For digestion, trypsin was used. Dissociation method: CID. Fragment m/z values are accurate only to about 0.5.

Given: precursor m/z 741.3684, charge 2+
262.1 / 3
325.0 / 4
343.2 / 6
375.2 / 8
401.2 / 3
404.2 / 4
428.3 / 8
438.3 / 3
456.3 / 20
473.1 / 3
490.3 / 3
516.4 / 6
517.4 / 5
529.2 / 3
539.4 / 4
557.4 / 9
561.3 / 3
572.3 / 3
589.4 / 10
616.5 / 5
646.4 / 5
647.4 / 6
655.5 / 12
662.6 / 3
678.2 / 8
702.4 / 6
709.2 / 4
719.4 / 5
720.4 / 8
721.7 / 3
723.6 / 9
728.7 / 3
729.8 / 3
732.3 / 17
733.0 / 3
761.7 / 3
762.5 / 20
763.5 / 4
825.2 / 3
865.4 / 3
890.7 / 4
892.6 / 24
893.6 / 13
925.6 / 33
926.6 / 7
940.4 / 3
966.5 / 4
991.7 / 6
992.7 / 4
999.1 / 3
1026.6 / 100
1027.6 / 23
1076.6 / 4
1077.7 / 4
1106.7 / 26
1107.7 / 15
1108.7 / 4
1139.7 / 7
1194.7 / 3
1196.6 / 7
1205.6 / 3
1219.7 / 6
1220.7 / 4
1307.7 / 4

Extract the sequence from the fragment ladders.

Precursor (2+) at m/z 741.3684: neutral mass 1480.722 Da.

Reading the y ions from the C-terminus, with water plus a proton (19.018) as the start:
y? 401.2: +382.2 = a stretch that the mass alone does not identify
y? 516.4: +115.2 = D
y? 647.4: +131.0 = M
y? 762.5: +115.1 = D
y? 925.6: +163.1 = Y
y? 1026.6: +101.0 = T
y? 1139.7: +113.1 = L/I
y? 1196.6: +56.9 = G
Final y -> MH+: 285.1 = a gap that could be E + R, or V + W

Take a proton (1.007) as the start and read the b series from the N-terminus:
b? 343.2: +342.2 = a gap that could be R + W
b? 456.3: +113.1 = L/I
b? 557.4: +101.1 = T
b? 720.4: +163.0 = Y
b? 966.5: +246.1 = a gap that could be D + M, or F + V, or M(+15.99) + V
b? 1194.7: +228.2 = a gap that could be D + L/I, or E + V, or M + P, or N + N
b? 1307.7: +113.0 = L/I
Mass difference, last b ion to MH+ minus H2O: 156.0 = R

The complement of y 401.2 lies 113.2 from b 1194.7: L/I

Combined: <gap 285.1>GLTYDMDLLR. These steps give only the mass of each gap. Any L could be I.

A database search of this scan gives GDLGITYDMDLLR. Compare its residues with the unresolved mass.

GDL weighs 285.132, for the gap of 285.1.
Peptide mass: 1480.723 Da (calculated).

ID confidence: 99%
Peaks accounted for:
343.2: b4
401.2: y3
428.3: a5
438.3: b5-H2O
456.3: b5
516.4: y4
539.4: b6-H2O
557.4: b6
647.4: y5
655.5: y11^2
702.4: b7-H2O
720.4: b7
732.3: precursor-H2O^2
762.5: y6
763.5: y6 13C
925.6: y7
926.6: y7 13C
966.5: b9
1026.6: y8
1027.6: y8 13C
1139.7: y9
1194.7: b11
1196.6: y10
1307.7: b12